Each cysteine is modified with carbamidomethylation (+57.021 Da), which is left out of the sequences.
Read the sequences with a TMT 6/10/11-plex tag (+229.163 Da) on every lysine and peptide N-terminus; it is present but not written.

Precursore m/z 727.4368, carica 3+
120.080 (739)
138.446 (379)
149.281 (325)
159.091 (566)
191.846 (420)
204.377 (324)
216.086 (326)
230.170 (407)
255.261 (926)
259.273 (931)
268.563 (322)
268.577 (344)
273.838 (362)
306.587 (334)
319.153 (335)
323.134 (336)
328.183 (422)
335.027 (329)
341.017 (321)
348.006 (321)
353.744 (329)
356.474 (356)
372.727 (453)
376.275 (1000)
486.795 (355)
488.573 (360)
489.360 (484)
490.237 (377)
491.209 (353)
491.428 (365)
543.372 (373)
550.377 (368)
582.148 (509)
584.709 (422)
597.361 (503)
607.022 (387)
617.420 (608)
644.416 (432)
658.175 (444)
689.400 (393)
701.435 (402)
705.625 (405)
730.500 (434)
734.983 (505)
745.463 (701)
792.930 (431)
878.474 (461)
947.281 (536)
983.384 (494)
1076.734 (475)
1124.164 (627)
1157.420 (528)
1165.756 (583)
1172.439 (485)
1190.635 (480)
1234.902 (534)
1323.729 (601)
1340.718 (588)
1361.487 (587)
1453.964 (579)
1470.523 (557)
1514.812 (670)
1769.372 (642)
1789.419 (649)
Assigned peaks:
- imm(F), 120.080
- intact tag, 230.170
- y1, 376.275
- y2, 489.360
- b3, 543.372
- y3, 617.420
- b4, 644.416
- y4, 730.500
- b5, 745.463
- b9, 1190.635
Suggested sequence: SLLTTTETNFLLQIK 99%
Formula: C94[13C]8H172N20[15N]2O29
Calculated monoisotopic mass: 2179.2870 Da
Explained intensity: 18%
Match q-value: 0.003
Observed mass: 2179.289 Da

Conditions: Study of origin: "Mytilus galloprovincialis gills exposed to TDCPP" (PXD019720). Derived from Mytilus galloprovincialis. The sample: run type: fraction series; material: gills; mixed conditions: control, solvent control (acetone) and TDCPP 10 µg/L at 7 and 28 days; extract: high pH reversed-phase peptide fraction; fraction: fraction 7. enzyme=trypsin. The instrument was LTQ Orbitrap Elite.